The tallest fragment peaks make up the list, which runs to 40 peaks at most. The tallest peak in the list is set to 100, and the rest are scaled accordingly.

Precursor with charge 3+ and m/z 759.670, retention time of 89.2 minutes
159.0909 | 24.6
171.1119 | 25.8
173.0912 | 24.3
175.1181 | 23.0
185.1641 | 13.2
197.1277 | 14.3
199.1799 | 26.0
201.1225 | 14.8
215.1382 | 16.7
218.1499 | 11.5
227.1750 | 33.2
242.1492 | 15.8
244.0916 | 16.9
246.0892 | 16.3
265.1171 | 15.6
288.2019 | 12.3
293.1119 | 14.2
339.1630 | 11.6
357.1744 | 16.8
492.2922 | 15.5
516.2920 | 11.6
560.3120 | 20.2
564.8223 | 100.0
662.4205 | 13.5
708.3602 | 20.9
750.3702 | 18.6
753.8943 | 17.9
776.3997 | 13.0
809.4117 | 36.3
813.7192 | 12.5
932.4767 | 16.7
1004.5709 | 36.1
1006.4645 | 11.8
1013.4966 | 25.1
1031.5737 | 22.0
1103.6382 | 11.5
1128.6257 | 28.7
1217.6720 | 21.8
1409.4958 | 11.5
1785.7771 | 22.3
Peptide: YEEYSGLSDGYGFTTDLFGR, highly likely
Modified residues: none | Chemical formula: C103H141N23O36 | Share of listed intensity explained: 18% | Bonds covered: 6 of 19 | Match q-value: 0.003 | From protein: Heterogeneous nuclear ribonucleoprotein F (HNRNPF, P52597) | Location: 243-262 | Residues the ladder does not order: Y1-E2, E3-Y11, G12-F13, T15-D16, L17-G19
Ions assigned: y7 (809.4117), y9 (1013.4966), y1 (175.1181), y6 (708.3602), a2 (265.1171), y4 (492.2922), b2 (293.1119)

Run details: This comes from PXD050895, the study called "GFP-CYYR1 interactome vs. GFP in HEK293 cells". The analysed material came from Homo sapiens. Sample details: strain: HEK293; material: cell lysate; extract: GFP-Trap affinity pull-down. Proteins were proteolysed with trypsin. Setup: Q Exactive HF-X, HCD.